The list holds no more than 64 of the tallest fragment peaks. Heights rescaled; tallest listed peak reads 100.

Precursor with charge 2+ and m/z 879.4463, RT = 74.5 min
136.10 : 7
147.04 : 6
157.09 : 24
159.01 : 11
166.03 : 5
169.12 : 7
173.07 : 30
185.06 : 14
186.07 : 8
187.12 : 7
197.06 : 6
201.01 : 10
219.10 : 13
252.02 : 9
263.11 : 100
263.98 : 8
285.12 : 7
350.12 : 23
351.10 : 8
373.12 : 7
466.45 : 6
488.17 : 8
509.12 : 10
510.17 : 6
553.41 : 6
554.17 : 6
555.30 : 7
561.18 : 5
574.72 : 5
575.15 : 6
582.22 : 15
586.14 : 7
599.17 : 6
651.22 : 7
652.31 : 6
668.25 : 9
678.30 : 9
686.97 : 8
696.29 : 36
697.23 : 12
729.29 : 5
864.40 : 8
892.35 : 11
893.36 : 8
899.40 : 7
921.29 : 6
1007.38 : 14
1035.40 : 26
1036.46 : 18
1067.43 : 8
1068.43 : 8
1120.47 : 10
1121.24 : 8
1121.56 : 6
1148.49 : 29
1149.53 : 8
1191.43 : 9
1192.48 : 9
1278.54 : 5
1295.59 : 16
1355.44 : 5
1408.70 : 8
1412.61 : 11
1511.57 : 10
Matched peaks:
mz,ion
166.03,y1
263.11,y2
350.12,y3
582.22,b5
696.29,b6
864.40,b8
921.29,b9
1035.40,b10
1148.49,b11
574.72,b11 2+
1295.59,b12
1408.70,b13
197.06,b2-H2O
678.30,b6-H2O
1278.54,b12-NH3
668.25,a6
351.10,y3 isotope
697.23,b6 isotope
1036.46,b10 isotope
1149.53,b11 isotope
Putative peptide: TLTEHNPAGNIFISPF
Confidence in the match: firm, 99%
Modified residues: none; Matched intensity: 47%; Backbone bonds with an ion: 10 of 15; Precursor neutral mass: 1756.878 Da; Specificity: one end was not made by the enzyme; Stretches of unproven order: T1-H5, P7-A8

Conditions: Proteins were proteolysed with trypsin. Precursors were fragmented using HCD. Fragment tolerance: 0.5 m/z.